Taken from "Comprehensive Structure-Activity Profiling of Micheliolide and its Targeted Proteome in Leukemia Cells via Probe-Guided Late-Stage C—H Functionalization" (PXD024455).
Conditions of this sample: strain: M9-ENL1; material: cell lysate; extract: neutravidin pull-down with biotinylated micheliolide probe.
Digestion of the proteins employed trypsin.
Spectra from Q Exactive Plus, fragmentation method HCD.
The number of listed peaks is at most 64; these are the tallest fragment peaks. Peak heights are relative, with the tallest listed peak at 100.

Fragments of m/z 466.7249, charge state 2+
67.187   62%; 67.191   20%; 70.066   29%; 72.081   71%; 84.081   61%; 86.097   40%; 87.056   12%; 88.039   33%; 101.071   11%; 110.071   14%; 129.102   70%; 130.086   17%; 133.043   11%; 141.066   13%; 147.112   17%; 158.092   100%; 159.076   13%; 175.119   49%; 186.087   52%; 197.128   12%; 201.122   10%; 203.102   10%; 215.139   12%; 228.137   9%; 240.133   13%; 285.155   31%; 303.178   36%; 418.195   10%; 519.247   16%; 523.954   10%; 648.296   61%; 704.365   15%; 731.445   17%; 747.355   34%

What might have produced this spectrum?
NAVETDQR (prob. 0.99)

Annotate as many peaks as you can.
ion	m/z
imm(V)	72.081
a1	87.056
imm(D)	88.039
imm(Q)	101.071
a2	158.092
y1	175.119
b2	186.087
b3	285.155
y2	303.178
y4	519.247
y5	648.296
y6	747.355